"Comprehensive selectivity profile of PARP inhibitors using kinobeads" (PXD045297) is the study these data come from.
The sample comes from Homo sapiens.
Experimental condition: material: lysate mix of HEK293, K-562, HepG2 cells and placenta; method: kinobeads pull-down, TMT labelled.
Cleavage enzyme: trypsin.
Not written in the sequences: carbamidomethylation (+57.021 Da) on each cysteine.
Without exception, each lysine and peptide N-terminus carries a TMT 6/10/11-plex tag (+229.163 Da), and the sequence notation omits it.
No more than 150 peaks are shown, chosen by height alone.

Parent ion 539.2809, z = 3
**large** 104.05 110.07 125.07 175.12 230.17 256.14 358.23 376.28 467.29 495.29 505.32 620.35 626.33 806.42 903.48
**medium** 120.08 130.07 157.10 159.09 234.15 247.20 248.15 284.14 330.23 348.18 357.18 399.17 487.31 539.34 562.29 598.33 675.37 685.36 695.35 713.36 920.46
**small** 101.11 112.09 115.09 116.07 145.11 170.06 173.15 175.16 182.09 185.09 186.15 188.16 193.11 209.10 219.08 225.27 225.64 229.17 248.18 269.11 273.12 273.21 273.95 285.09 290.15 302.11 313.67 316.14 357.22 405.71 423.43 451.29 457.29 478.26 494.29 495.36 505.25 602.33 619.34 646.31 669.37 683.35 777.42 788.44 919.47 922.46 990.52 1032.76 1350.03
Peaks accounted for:
y1 +K 376.28
y2 +E 505.32
y3 +D 620.35
y4 +W 806.42
y5 +P 903.48
y6 +S 990.52
b1 +Q 358.23
b2 +H 495.29
b2++ 248.15
b3 +M 626.33
b3++ 313.67
b4 +S 713.36
b4++ 357.18
b5++ +P 405.71
y2-H2O 487.31
y3-H2O 602.33
b2-NH3 478.26
b4-H2O 695.35
b4-H2O++ 348.18
a1 330.23
a2 467.29
a3 598.33
a4 685.36
internal SP-CO 157.10
internal SP 185.09
internal MS 219.08
internal PW-CO 256.14
internal HM 269.11
internal PW 284.14
internal WD 302.11
internal PWD 399.17
Imm-M 104.05
Imm-H 110.07
Imm-W 159.09
cleaved tag 230.17
Ranked matches: {"QHMSPWDEK": "99%"}
Calculated mass: 1614.8230 Da
Bonds covered: 8 of 8
Measured neutral mass: 1614.821 Da
Termini: one end was not made by the enzyme